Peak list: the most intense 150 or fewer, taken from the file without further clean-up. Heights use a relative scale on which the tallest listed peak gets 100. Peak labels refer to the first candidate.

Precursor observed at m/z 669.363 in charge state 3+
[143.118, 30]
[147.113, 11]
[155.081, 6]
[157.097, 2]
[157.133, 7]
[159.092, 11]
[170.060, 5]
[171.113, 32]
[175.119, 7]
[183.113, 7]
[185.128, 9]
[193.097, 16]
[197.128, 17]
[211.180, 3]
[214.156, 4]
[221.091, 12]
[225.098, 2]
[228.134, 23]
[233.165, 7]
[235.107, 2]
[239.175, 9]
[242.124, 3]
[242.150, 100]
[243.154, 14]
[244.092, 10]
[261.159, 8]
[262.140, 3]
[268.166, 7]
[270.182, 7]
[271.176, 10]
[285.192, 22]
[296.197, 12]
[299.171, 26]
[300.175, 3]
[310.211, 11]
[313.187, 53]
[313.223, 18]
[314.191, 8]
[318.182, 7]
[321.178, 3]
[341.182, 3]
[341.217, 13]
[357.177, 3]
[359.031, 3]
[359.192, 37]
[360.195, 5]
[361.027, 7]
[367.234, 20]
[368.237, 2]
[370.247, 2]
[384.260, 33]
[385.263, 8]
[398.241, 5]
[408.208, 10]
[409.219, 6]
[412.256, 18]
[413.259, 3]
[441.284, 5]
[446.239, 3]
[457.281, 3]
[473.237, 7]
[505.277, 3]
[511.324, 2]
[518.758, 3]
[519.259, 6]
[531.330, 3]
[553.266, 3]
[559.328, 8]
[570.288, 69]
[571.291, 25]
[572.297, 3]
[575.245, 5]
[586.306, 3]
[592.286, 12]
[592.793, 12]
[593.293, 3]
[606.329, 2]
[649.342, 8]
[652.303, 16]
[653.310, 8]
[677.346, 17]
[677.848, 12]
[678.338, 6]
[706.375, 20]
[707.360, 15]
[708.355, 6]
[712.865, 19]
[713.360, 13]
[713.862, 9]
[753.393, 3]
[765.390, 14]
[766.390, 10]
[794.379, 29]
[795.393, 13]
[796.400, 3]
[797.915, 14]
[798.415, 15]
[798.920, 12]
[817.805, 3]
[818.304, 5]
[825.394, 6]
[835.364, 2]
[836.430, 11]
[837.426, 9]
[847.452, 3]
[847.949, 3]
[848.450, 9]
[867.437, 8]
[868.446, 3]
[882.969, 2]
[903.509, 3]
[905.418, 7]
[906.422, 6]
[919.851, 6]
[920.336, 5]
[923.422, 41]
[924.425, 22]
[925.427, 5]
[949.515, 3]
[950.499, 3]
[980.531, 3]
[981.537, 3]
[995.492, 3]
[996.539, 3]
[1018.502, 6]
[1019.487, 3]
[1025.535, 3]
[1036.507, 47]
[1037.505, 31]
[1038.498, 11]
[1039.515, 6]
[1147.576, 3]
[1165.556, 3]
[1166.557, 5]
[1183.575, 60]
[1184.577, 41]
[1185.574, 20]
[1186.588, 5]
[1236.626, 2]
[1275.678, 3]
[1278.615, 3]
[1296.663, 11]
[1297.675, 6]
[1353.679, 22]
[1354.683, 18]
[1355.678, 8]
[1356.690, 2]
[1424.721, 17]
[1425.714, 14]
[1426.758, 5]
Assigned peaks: y1 +K = 147.113, y2 +D = 262.140, y3 +P = 359.192, y4 +N = 473.237, y5 +P = 570.288, y7 +SH = 794.379, y8 +E = 923.422, y9 +I = 1036.507, y9^2 = 518.758, y10 +F = 1183.575, y10^2 = 592.286, y11 +L = 1296.663, y12 +G = 1353.679, y12^2 = 677.346, y13 +A = 1424.721, y13^2 = 712.865, y15^2 +GL = 797.915, y16^2 +V = 847.452, y17^2 +A = 882.969, b3 +AGL = 242.150, b4 +A = 313.187, b5 +V = 412.256, y3-H2O = 341.182, y5-NH3 = 553.266, y8-H2O = 905.418, y9-H2O = 1018.502, y9-NH3 = 1019.487, y10-H2O = 1165.556, y10-NH3 = 1166.557, a3 = 214.156, a4 = 285.192, a5 = 384.260, int GL-CO = 143.118, int VG = 157.097, int LA-CO = 157.133, int GL = 171.113, int LA = 185.128, int SH = 225.098, int AVG = 228.134, int LF-CO = 233.165, int LF = 261.159, int VGL = 270.182, int GLAG = 299.171, int GLF = 318.182, int GLAV = 341.217, b3 isotope = 243.154, int GLAG isotope = 300.175, b4 isotope = 314.191, y3 isotope = 360.195, a5 isotope = 385.263, b5 isotope = 413.259, y5 isotope = 571.291, y5 2nd isotope = 572.297, y10^2 isotope = 592.793, y10^2 2nd isotope = 593.293, y12^2 isotope = 677.848, y13^2 isotope = 713.360, y13^2 2nd isotope = 713.862, y15^2 isotope = 798.415, y15^2 2nd isotope = 798.920, y16^2 isotope = 847.949, y8-H2O isotope = 906.422, y8 isotope = 924.425, y8 2nd isotope = 925.427, y9 isotope = 1037.505, y10 isotope = 1184.577, y10 2nd isotope = 1185.574, y11 isotope = 1297.675, y12 isotope = 1354.683, y12 2nd isotope = 1355.678, y12 3rd isotope = 1356.690, y13 isotope = 1425.714
Peptide: AGLAVGLAGLFIESHPNPDK (firm)
Modified residues: none
Calculated monoisotopic mass: 2005.0633 Da
Share of listed intensity explained: 69%
Backbone bonds with an ion: 15 of 19
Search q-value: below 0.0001
Protein: 2-dehydro-3-deoxyphosphooctonate aldolase (kdsA, P61653)
Species: Bdellovibrio bacteriovorus
Measured neutral mass: 2005.067 Da
Probably mixed in: GGELLNFTGPFGK, charge 2, m/z 668.85; its peaks: b3 = 244.092, b4 = 357.177, y5 = 505.277, y6 = 606.329, y7 = 753.393, y8 = 867.437

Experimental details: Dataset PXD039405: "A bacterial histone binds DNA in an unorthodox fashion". The sample: organism: Bdellovibrio bacteriovorus; material: cells; extract: whole cell extract; method: Q Exactive, HCD, 120 min gradient. enzyme=trypsin. For these spectra the fragmentation method was HCD.